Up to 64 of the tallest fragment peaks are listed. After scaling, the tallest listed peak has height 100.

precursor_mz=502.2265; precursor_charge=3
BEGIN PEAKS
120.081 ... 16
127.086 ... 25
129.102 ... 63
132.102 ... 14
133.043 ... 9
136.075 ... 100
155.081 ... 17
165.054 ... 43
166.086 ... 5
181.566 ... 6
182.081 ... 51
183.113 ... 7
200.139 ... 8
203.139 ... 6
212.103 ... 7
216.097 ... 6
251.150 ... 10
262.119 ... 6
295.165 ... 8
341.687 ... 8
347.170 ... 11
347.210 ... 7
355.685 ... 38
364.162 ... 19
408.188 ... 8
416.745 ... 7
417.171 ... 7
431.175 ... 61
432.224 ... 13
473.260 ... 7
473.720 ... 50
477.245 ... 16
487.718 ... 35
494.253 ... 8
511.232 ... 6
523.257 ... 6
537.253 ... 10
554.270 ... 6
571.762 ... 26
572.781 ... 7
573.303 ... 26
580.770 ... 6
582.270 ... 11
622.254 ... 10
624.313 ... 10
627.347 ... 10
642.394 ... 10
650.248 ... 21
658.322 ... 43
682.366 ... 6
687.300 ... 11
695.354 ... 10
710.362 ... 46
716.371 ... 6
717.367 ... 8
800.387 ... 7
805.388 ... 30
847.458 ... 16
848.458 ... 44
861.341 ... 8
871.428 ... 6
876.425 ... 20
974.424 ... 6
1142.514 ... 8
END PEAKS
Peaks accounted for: 182.081 is y1 +Y, 216.097 is b2 +SQ, 650.248 is b5 +C(cam)HH, 861.341 is b7 +PN, 431.175 is b7(2+), 974.424 is b8 +I, 487.718 is b8(2+), 537.253 is b9(2+) +V, 580.770 is b10(2+) +S, 1142.514 is b10-H2O, 571.762 is b10-H2O(2+), 622.254 is a5, 133.043 is imm. C(cam), 136.075 is imm. Y
Rank 1: SQC(cam)HHPNIVSYY
Confidence: secure
Not ruled out: -
Calculated monoisotopic mass: 1503.6565 Da
Mass error: +0.8 ppm
From protein: Serine/threonine-protein kinase OSR1 (OXSR1, O95747)
Protein positions: 68-79
Species: Homo sapiens
Precursor neutral mass: 1503.658 Da
Cleavage: one end was not made by the enzyme
Stretches of unproven order: S1-Q2, C3-H5, P6-N7

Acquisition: The sample derives from Homo sapiens. Digestion enzyme: chymotrypsin. Instrument = Orbitrap Eclipse; fragmentation = HCD.